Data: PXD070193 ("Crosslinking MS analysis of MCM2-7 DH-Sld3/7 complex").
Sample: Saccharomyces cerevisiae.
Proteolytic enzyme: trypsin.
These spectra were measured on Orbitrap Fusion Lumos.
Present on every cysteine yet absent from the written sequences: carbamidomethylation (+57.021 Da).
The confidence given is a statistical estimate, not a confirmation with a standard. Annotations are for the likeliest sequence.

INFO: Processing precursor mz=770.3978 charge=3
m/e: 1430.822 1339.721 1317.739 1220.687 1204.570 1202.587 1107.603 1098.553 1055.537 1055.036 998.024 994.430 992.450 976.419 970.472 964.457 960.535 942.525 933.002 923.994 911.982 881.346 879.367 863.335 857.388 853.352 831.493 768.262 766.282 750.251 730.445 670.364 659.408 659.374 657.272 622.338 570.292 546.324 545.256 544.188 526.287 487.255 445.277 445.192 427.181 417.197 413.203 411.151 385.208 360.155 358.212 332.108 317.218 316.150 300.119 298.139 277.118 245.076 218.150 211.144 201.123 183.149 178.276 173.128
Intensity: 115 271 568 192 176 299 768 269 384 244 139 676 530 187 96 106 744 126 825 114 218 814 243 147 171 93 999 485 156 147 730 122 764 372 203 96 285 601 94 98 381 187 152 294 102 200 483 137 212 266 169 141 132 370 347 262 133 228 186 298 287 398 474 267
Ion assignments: 173.128 [a2], 183.149 [internal-IP-CO], 201.123 [b2], 211.144 [internal-IP], 218.150 [y2], 245.076 [internal-DE], 277.118 [internal-FE], 298.139 [b3-H2O], 316.150 [b3], 317.218 [y3], 332.108 [internal-SDE], 358.212 [internal-PLF], 417.197 [a4], 427.181 [b4-H2O], 445.192 [b4], 445.277 [y4], 487.255 [internal-PLFE], 546.324 [y5], 659.374 [y12++], 659.408 [y6], 730.445 [y7], 766.282 [b7], 831.493 [y8], 879.367 [b8], 923.994 [y17-H2O++], 933.002 [y17++], 942.525 [y9-H2O], 960.535 [y9], 964.457 [a9], 992.450 [b9], 1055.036 [y19++], 1055.537 [y19++ 13C], 1098.553 [y20++], 1107.603 [y10], 1202.587 [b11], 1220.687 [y11], 1317.739 [y12], 1430.822 [y13]
Plausible peptides:
  LSDEPSDIIPLFETAITQVAK plus a sodium ion in place of a proton (+21.982 Da), site not determined 0.90
From protein: Minichromosome maintenance protein 5 (MCM5, P29496)
Residues: 79-99
Protein's organism: Saccharomyces cerevisiae